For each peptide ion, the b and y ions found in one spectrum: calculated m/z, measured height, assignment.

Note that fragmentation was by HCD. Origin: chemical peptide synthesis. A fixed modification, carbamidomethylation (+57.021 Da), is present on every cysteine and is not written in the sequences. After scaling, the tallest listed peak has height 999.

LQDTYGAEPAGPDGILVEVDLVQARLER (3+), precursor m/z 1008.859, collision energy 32
175.1190 110 y1
242.1499 205 b2
357.1768 135 b3
417.2456 11 y3
458.2245 89 b4
492.8011 36 y8 2+
599.8488 27 y10 2+
621.2878 35 b5
664.3701 22 y11 2+
678.3093 15 b6
713.9042 15 y12 2+
749.3464 21 b7
770.4463 34 y13 2+
772.4424 8 y6
826.9883 11 y14 2+
855.4991 467 y15 2+
878.3890 31 b8
913.0125 10 y16 2+
961.5389 75 y17 2+
984.5949 111 y8
990.0496 129 y18 2+
1025.5682 56 y19 2+
1074.0946 999 y20 2+
1138.6158 140 y21 2+
1174.1344 98 y22 2+
1198.6902 24 y10
1202.6451 317 y23 2+
1284.1769 100 y24 2+
1392.2141 95 y26 2+
1709.9908 13 y15

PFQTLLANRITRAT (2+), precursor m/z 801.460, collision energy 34
120.0655 39 y1
191.1026 28 y2
245.1284 857 b2
347.2037 112 y3
373.1870 999 b3
448.2514 146 y4
451.7620 32 y8 2+
474.2347 462 b4
508.3040 43 y9 2+
521.2957 60 b9 2+
561.3355 151 y5
564.8460 96 y10 2+
587.3188 259 b5
615.3699 62 y11 2+
628.3615 54 b11 2+
679.3992 250 y12 2+
700.4028 221 b6
706.4120 839 b12 2+
717.4366 35 y6
741.9306 241 b13 2+
752.9333 259 y13 2+
771.4399 116 b7
831.4796 35 y7
885.4828 740 b8
902.5167 97 y8
1015.6007 87 y9
1041.5840 113 b9
1128.6848 48 y10
1154.6681 62 b10
1229.7324 83 y11
1255.7157 35 b11
1357.7910 60 y12

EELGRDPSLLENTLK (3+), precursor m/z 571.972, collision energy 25
147.1128 50 y1
259.0925 161 b2
260.1969 26 y2
302.6687 10 y5 2+
350.6667 4 b6 2+
359.2107 287 y6 2+
361.2445 21 y3
372.1765 10 b3
415.7527 136 y7 2+
442.7090 20 b8 2+
459.2687 3 y8 2+
475.2875 132 y4
499.2511 37 b9 2+
507.7951 88 y9 2+
555.7931 17 b10 2+
565.3086 16 y10 2+
585.2991 3 b5
604.3301 705 y5
620.3144 7 b11 2+
643.3591 25 y11 2+
671.8699 595 y12 2+
677.3359 4 b12 2+
700.3260 21 b6
717.4141 999 y6
727.8597 9 b13 2+
728.4119 723 y13 2+
792.9332 48 y14 2+
797.3788 3 b7
830.4982 279 y7
884.4108 56 b8
917.5302 58 y8
997.4949 44 b9
1014.5830 28 y9
1110.5790 5 b10

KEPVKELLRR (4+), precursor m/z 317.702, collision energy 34
166.1137 17 y2 2+
175.1190 423 y1
222.6557 65 y3 2+
258.1448 55 b2
279.1977 442 y4 2+
331.2201 26 y2
337.5538 202 y8 3+
343.7190 979 y5 2+
355.1976 45 b3
356.2054 10 b6 2+
407.7665 999 y6 2+
444.3041 37 y3
454.2660 23 b4
457.3007 463 y7 2+
505.8271 68 y8 2+
557.3882 35 y4
686.4308 31 y5
814.5258 4 y6

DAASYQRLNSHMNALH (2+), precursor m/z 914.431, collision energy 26
156.0768 739 y1
187.0713 33 b2
269.1608 193 y2
340.1979 70 y3
454.2408 112 y4
585.2814 60 y5
622.2944 57 b11 2+
687.8146 115 b12 2+
722.3403 57 y6
744.8361 352 b13 2+
780.3546 999 b14 2+
785.8808 44 y13 2+
792.3635 67 b7
809.3723 42 y7
836.8967 891 b15 2+
856.9179 304 y15 2+
905.4476 545 b8
1019.4905 57 b9
1106.5225 47 b10
1243.5814 95 b11
1374.6219 53 b12
1672.7860 187 b15

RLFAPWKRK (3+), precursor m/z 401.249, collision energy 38
147.1128 101 y1
270.1924 519 b2
303.2139 509 y2
309.1977 17 y4 2+
357.7241 106 y5 2+
417.2609 939 b3
431.3089 465 y3
488.2980 999 b4
585.3508 32 b5
617.3882 602 y4
714.4410 377 y5
785.4781 28 y6

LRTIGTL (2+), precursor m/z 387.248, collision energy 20
132.1019 640 y1
233.1496 157 y2
270.1924 48 b2
271.1765 4 b5 2+
290.1711 63 y3
321.7003 95 b6 2+
371.2401 29 b3
403.2551 6 y4
484.3242 274 b4
504.3028 19 y5
541.3456 307 b5
642.3933 999 b6
660.4039 41 y6